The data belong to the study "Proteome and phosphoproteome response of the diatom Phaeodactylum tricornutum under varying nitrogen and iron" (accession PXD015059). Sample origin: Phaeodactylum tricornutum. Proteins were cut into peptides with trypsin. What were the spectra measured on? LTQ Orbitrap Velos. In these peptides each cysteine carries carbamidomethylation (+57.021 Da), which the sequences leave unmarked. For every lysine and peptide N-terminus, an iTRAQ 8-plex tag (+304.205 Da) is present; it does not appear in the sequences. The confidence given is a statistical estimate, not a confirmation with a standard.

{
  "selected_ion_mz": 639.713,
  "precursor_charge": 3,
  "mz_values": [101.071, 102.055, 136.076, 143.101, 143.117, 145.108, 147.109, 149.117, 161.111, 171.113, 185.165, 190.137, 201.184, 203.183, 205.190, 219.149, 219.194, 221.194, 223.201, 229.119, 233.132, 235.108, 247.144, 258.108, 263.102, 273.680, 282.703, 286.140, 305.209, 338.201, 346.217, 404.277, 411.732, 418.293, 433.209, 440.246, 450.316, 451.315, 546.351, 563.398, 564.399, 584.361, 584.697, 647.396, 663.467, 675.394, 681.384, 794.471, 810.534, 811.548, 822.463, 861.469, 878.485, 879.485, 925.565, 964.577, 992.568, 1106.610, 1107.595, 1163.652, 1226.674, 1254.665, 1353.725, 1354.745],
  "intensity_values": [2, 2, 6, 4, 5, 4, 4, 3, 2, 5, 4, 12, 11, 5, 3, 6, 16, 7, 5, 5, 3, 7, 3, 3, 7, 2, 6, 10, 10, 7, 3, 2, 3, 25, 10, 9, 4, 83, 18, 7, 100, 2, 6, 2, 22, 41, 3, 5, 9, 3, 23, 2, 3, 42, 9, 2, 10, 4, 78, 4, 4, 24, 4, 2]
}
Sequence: LQEFGLDFVLK
Conf.: high, 99%
Modified residues: only the fixed ones; Molecular formula: C77[13C]14H145N19[15N]2O23; Theoretical neutral mass: 1916.1233 Da; Intensity explained: 79%; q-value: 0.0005; Source protein: Uncharacterized protein (PHATRDRAFT_48895, B7G8S0); Organism: Phaeodactylum tricornutum; Precursor neutral mass: 1916.117 Da
Fragment annotation: [(451.315, "y1"), (564.399, "y2"), (282.703, "y2²⁺"), (663.467, "y3"), (810.534, "y4"), (925.565, "y5"), (418.293, "b1"), (546.351, "b2"), (675.394, "b3"), (822.463, "b4"), (879.485, "b5"), (992.568, "b6"), (1107.595, "b7"), (1254.665, "b8"), (1353.725, "b9"), (1354.745, "y9-NH3"), (861.469, "b5-H2O"), (647.396, "a3"), (794.471, "a4"), (964.577, "a6"), (143.117, "int GL-CO"), (171.113, "int GL"), (219.149, "int FV-CO"), (229.119, "int LD"), (235.108, "int DF-CO"), (247.144, "int FV"), (258.108, "int QE"), (263.102, "int DF"), (286.140, "int GLD"), (433.209, "int FGLD"), (101.071, "imm. Q"), (102.055, "imm. E"), (305.209, "cleaved tag")]